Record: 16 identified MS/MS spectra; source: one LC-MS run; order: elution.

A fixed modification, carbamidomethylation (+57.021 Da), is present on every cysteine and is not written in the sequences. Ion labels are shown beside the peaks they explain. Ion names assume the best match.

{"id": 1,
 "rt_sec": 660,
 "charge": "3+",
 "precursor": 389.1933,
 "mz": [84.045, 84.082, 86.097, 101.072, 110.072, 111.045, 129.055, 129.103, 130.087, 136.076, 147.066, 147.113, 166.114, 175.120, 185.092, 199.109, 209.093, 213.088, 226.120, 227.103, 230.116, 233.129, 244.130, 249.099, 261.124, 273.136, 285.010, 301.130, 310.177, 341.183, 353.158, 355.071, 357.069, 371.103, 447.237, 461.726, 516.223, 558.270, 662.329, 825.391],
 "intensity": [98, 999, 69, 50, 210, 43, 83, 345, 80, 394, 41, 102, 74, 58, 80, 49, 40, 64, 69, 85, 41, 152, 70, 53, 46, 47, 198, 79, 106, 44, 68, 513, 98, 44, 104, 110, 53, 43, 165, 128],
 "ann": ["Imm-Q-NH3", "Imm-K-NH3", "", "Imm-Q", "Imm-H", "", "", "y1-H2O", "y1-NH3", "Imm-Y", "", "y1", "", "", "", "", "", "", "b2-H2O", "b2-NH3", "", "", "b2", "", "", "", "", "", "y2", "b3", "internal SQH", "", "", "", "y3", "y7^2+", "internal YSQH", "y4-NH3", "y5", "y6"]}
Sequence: KDPYSQHYK - 99%

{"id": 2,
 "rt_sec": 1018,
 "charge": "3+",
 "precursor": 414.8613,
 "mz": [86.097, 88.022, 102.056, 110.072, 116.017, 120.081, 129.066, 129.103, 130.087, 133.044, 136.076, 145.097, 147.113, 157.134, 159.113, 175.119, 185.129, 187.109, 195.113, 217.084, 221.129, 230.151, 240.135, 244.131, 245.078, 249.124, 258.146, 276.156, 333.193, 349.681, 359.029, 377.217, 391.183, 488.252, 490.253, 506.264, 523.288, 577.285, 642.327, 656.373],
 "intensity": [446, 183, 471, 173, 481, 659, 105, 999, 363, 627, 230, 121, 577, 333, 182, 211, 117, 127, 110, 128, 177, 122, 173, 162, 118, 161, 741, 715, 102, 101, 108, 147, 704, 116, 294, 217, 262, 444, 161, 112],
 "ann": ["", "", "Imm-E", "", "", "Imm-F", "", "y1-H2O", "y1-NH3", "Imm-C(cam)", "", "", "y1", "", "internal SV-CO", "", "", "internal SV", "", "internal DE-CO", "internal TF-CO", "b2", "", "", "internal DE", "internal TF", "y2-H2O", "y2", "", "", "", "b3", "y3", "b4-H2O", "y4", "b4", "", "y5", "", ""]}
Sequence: KTFECSVDEK - 99%

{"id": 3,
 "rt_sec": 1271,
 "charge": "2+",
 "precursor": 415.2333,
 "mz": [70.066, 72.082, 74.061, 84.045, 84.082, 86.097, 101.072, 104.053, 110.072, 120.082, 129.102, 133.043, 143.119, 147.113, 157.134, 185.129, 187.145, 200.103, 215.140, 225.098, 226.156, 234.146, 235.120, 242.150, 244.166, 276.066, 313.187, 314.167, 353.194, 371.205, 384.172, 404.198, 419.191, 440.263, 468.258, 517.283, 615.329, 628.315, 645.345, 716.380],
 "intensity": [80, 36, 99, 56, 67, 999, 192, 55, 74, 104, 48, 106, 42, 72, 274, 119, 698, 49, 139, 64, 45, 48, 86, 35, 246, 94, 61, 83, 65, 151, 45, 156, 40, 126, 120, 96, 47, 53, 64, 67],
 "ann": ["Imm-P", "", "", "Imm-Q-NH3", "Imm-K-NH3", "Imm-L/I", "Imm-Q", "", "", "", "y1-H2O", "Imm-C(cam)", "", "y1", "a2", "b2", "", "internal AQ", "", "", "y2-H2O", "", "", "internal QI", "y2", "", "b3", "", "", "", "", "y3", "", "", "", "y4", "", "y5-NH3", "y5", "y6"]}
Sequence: LAQICPK - 99%

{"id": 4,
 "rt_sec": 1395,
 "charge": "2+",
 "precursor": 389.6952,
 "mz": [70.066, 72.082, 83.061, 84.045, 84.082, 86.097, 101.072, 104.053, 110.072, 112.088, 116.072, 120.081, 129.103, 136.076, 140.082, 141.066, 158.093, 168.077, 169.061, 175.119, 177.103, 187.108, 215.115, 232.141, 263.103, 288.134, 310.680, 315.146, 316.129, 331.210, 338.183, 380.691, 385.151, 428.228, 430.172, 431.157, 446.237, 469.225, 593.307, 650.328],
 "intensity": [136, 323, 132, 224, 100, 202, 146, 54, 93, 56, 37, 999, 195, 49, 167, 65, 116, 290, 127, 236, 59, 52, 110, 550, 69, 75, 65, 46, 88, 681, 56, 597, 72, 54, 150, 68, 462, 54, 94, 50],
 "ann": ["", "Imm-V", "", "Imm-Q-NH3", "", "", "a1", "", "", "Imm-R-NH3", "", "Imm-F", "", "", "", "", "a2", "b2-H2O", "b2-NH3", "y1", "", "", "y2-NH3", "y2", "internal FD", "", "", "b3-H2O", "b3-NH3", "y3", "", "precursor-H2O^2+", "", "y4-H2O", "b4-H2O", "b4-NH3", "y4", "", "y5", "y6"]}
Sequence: QGFDVGR - 99%

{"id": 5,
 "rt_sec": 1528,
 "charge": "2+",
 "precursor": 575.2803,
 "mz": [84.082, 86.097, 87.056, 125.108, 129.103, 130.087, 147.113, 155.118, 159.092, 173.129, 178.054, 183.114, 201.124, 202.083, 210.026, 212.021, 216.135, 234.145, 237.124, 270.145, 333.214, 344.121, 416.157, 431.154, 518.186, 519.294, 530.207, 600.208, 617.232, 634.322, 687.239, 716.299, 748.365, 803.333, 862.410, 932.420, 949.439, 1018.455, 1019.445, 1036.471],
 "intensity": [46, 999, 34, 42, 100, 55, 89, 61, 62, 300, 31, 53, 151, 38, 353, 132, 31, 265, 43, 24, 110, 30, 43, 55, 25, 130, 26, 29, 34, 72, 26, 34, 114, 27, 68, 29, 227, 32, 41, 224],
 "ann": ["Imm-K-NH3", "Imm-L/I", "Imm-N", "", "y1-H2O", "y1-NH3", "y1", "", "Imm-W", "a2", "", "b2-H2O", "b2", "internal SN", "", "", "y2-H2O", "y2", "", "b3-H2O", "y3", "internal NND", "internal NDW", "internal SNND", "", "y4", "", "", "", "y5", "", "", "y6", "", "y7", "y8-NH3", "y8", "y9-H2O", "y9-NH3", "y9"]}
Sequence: LSSNNDWVSK - 99%

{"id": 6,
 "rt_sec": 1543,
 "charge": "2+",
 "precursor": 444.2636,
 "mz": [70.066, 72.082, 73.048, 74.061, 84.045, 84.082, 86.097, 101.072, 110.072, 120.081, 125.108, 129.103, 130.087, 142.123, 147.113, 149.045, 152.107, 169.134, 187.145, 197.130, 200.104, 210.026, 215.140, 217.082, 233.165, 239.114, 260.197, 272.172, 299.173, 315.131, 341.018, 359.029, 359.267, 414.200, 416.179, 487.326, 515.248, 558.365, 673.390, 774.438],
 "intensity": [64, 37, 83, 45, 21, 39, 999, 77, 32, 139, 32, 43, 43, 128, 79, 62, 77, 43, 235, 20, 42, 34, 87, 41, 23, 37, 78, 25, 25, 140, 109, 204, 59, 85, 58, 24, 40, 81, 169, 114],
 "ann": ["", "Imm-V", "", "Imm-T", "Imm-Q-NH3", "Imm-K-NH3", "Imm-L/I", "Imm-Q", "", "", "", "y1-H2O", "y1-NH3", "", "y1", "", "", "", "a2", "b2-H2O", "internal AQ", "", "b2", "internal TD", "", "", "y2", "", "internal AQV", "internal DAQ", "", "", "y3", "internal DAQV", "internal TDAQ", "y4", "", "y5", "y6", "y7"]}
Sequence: LTDAQVLK - 99%

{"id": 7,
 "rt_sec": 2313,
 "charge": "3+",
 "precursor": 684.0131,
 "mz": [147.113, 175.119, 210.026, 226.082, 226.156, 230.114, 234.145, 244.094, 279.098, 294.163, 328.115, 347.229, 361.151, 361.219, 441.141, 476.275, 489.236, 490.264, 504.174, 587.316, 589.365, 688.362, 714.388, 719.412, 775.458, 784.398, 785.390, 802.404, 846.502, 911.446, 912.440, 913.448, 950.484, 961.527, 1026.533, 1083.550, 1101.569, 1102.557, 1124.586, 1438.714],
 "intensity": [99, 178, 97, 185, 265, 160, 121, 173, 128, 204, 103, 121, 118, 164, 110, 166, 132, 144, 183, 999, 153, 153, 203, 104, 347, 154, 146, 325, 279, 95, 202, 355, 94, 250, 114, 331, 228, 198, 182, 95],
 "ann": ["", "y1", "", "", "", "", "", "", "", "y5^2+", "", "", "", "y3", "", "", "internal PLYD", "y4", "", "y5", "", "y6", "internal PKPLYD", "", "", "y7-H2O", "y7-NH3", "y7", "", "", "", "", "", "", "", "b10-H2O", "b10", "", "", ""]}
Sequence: GTTQPKPLYDFNTPESVR - 90%

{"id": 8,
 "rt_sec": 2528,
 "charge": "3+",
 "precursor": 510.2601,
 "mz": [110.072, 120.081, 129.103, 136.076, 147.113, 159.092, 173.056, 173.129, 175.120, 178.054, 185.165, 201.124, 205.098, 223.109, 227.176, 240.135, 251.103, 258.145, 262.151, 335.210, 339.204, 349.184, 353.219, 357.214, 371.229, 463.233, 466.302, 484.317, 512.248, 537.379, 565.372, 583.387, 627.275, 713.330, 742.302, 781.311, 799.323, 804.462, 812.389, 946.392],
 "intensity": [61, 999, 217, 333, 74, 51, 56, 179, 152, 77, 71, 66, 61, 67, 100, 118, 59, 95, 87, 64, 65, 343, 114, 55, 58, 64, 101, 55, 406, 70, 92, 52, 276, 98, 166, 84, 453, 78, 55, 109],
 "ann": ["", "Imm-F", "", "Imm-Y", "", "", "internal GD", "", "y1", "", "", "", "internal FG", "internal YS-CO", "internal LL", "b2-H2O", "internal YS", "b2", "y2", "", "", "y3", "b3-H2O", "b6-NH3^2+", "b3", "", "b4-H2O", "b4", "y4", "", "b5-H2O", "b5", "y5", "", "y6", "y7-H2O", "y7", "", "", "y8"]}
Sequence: EKLLVFGDDYSSR - 99%

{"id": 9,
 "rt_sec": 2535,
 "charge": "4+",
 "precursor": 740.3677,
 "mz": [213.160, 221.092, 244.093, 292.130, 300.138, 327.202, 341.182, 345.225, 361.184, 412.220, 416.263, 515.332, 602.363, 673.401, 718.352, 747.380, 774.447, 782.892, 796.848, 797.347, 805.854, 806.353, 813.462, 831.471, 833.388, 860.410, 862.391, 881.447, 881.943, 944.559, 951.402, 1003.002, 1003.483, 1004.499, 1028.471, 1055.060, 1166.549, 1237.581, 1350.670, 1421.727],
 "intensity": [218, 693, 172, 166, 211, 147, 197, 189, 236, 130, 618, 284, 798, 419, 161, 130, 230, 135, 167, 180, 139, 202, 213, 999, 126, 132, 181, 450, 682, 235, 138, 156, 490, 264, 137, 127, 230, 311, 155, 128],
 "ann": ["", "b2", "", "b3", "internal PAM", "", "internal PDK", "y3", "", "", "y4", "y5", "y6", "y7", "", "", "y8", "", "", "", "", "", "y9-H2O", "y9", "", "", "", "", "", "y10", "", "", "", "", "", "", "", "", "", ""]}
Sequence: YGAPAMMETSPDKPHSGGSIIGTASVAGIR - 90%
Apparently also in the isolation window: IVNEPTAAAIAYGLDKNDGER (3+, m/z 739.71): 213.160 b2 | 327.202 b3 | 361.184 y3 | 718.352 y6 | 1003.483 y9 | 1166.549 y10 | 1237.581 y11 | 1350.670 y12

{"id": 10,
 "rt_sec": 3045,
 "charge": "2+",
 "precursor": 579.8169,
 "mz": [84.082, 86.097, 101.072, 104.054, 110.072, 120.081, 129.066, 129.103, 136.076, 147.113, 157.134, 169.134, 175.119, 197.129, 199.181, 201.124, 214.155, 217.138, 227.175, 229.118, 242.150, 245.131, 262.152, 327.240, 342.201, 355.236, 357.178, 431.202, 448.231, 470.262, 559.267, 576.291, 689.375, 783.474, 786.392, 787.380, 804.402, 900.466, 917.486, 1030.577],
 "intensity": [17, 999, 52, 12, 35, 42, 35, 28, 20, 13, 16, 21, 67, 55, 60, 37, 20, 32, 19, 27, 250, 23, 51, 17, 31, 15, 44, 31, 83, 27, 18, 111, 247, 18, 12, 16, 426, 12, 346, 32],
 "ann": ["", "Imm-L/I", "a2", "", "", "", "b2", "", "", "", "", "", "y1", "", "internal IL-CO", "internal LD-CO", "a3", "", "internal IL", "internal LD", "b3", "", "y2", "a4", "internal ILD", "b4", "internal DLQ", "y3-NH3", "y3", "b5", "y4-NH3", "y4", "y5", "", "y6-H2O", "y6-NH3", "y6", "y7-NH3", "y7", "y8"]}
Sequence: GAILDLQWSR - 99%

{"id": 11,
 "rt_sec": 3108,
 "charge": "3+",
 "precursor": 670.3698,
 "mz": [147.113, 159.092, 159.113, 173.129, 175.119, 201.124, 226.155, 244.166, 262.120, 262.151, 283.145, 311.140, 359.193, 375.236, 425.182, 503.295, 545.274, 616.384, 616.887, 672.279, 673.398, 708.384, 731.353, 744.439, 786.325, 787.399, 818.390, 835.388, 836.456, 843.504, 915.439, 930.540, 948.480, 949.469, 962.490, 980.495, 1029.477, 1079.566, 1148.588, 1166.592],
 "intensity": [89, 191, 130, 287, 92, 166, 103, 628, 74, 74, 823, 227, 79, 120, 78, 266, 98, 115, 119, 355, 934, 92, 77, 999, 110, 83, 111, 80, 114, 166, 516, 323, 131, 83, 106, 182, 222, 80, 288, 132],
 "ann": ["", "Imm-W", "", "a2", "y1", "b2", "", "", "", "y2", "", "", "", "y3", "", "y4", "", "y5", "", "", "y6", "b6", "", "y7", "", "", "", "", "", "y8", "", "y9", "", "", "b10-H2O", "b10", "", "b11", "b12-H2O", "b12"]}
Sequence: SILWHAGASGVSVAGIQLSR - 99%
Apparently also in the isolation window: YFNPSWWDPK (2+, m/z 670.31): 147.113 y1 | 244.166 y2 | 311.140 b2 | 359.193 y3 | 425.182 b3 | 545.274 y4 | 731.353 y5 | 818.390 y6 | 915.439 y7 | 1029.477 y8

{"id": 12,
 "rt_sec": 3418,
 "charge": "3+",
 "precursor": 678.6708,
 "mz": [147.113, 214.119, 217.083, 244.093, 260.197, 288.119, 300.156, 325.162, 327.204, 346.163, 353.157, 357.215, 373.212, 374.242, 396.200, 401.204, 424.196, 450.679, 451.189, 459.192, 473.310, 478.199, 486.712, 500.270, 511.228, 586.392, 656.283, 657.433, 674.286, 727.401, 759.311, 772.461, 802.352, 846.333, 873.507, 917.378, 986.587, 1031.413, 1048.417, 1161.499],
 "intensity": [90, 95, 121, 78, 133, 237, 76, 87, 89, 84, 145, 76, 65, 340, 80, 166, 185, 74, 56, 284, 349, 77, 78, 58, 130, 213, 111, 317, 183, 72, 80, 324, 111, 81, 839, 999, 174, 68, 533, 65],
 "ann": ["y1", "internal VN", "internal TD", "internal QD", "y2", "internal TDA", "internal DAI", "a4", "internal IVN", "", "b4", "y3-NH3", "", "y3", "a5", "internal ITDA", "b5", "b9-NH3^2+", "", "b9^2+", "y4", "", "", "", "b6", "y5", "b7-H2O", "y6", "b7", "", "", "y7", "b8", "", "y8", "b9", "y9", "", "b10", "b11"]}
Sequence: ASGHASYQDMITDAIVNLK - 99%

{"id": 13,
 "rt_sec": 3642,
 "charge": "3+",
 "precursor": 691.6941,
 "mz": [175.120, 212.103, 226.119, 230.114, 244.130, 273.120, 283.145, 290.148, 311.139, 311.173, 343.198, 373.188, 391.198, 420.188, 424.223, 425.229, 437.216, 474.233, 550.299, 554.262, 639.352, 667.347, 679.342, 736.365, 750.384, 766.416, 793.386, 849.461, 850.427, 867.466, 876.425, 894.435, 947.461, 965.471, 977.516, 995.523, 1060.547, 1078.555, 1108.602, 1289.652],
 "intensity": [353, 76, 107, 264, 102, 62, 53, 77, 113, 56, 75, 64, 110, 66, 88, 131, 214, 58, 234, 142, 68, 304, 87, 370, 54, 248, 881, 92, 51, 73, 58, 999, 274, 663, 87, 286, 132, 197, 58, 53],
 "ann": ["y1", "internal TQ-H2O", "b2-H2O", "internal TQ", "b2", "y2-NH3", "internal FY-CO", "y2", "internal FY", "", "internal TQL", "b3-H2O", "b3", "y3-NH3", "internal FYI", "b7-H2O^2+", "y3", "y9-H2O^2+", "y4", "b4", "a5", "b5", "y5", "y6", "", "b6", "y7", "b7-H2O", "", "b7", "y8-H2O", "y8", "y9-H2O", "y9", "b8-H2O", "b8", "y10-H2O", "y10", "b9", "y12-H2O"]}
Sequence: DKFYIVTQLATGGELFDR - 99%

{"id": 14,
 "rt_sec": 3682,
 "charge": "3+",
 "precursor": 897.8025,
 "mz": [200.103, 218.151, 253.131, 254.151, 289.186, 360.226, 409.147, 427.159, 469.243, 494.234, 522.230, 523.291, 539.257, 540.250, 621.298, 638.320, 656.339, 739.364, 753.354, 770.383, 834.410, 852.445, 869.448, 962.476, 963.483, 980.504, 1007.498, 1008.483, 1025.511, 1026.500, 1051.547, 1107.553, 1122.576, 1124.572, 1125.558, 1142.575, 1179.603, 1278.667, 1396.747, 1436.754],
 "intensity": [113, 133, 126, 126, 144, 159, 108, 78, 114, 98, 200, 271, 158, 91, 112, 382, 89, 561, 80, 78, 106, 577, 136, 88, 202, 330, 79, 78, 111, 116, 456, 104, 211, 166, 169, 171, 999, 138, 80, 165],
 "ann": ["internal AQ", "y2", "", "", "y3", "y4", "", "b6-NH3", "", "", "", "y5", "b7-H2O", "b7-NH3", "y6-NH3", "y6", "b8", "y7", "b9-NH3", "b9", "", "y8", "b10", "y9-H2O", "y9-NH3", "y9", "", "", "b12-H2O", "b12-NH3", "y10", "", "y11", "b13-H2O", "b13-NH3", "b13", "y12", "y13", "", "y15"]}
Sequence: GGNGGTIVNVSSVIGTVGAAQLTDYAAAK - 99%

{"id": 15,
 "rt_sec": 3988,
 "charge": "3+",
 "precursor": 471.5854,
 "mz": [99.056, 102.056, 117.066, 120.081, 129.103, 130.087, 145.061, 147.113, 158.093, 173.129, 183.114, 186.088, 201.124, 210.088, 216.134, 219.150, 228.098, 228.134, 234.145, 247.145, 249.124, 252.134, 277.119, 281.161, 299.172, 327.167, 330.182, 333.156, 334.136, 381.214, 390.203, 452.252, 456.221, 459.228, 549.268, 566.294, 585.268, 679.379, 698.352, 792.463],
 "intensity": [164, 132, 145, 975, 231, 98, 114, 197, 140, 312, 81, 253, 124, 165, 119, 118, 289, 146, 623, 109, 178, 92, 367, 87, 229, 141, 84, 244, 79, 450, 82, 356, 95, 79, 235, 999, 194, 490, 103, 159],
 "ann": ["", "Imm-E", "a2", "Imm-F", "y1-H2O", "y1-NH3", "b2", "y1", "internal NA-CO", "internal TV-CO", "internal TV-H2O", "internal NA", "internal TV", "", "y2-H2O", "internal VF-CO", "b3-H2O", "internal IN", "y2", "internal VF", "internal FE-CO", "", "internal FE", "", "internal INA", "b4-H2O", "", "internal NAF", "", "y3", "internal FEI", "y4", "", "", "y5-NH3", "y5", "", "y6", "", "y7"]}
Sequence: GSTVFEIINAFSK - 99%

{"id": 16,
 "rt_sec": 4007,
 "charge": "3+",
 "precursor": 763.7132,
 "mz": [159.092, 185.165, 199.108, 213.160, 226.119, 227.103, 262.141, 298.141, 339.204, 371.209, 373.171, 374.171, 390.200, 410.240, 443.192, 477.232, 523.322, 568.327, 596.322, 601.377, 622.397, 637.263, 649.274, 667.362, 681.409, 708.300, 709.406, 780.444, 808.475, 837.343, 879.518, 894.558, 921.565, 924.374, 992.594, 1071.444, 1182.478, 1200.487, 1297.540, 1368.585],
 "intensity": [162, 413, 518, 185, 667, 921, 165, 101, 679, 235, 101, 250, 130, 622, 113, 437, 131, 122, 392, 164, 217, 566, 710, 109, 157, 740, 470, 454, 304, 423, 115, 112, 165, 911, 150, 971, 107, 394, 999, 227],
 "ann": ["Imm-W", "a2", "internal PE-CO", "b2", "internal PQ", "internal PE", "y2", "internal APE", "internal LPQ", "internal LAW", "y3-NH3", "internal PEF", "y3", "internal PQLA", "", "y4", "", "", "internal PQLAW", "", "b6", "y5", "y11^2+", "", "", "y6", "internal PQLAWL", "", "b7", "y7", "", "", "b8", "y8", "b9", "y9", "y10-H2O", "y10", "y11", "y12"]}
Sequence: VLPQLAWLAPEFSEACSQDK - 99%

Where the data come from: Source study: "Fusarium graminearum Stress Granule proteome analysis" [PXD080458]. organism=Fusarium graminearum. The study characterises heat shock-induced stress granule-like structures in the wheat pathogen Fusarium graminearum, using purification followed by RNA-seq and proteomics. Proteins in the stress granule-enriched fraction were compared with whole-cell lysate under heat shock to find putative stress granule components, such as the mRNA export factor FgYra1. Stress granule-enriched fraction separated by SDS-PAGE; bands excised and trypsin digested; EASY-nLC-1000 with PepMap C18, 90 min gradient; Q Exactive, positive mode, data-dependent top-10 HCD. The sample: extract: stress granule-enriched fraction. The sample was digested using trypsin. Tandem mass spectra were obtained on Q Exactive.